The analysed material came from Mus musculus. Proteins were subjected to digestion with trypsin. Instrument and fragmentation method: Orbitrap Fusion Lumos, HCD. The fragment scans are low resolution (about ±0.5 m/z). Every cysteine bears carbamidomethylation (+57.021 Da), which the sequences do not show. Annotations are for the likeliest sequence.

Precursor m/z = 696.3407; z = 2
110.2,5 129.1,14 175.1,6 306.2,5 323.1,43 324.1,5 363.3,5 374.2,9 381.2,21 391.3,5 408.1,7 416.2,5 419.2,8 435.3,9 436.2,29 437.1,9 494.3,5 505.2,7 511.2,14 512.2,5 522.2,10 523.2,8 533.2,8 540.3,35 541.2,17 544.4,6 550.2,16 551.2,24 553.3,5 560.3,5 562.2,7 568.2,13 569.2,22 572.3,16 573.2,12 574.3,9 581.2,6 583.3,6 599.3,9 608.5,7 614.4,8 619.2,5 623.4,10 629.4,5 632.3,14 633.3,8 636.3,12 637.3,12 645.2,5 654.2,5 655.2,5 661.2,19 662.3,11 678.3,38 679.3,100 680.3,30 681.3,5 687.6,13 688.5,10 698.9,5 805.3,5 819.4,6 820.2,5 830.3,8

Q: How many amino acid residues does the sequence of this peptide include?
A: The peptide has 14 residues.

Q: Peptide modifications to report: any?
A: No modifications to list.

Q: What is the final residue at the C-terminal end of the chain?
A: K = lysine.

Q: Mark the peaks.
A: {"y1-H2O": 129.1, "b7(2+)": 323.1, "y5-H2O": 544.4, "y11(2+)": 560.3, "y5": 562.2, "b6-H2O": 569.2, "b13(2+) or y13-H2O(2+)": 623.4, "y13(2+)": 632.3, "precursor-H2O(2+)": 687.6, "y8": 805.3, "b9": 830.3}

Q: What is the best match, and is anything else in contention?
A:
1. KGSDQAGADASKEK (95%)

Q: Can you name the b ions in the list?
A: b7 and b9.